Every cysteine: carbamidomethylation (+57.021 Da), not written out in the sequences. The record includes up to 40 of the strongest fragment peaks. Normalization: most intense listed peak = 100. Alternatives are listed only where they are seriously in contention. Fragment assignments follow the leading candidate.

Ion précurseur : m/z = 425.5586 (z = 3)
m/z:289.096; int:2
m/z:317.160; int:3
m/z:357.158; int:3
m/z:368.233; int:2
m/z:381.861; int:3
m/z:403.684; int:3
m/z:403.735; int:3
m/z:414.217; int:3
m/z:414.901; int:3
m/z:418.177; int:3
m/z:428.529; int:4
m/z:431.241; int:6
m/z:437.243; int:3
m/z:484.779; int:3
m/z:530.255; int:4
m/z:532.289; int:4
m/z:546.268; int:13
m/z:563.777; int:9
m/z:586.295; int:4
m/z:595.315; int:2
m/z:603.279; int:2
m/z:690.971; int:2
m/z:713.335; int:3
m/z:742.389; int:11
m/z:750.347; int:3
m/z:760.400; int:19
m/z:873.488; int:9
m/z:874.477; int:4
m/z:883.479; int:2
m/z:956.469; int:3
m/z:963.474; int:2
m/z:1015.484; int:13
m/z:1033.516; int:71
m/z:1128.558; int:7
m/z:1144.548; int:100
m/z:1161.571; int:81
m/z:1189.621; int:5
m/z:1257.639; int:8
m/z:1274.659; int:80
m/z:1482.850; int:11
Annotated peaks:
y3 +FHK: 431.241
y4 +D: 546.268
y5 +K(hib): 760.400
y6 +L: 873.488
y6++: 437.243
y7 +C: 1033.516
y8 +Q: 1161.571
b8: 1128.558
y3-NH3: 414.217
y5-H2O: 742.389
y8-NH3: 1144.548
parent: 1274.659
int(QC): 289.096
int(CLK(hib)D): 603.279
Matches:
#1 LQCLK(hib)DFHK (probable, 90%)
Modifications: hydroxyisobutyrylation on K5
Theoretical neutral mass: 1273.6489 Da
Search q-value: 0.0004
Source protein: Sodium- and chloride-dependent taurine transporter (Slc6a6, O35316)
Residues: 7-15
Taxon: Mus musculus
Precursor neutral mass: 1273.654 Da
Stretches of unproven order: F7-H8

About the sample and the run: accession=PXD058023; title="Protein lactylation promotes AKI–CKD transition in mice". Sample organism: Mus musculus. Conditions of this sample: material: kidney. Digested with trypsin. Tandem mass spectra were obtained on timsTOF Pro. Peaks come from MaxQuant's processed lists, in which most multiply charged fragments are given as 1+.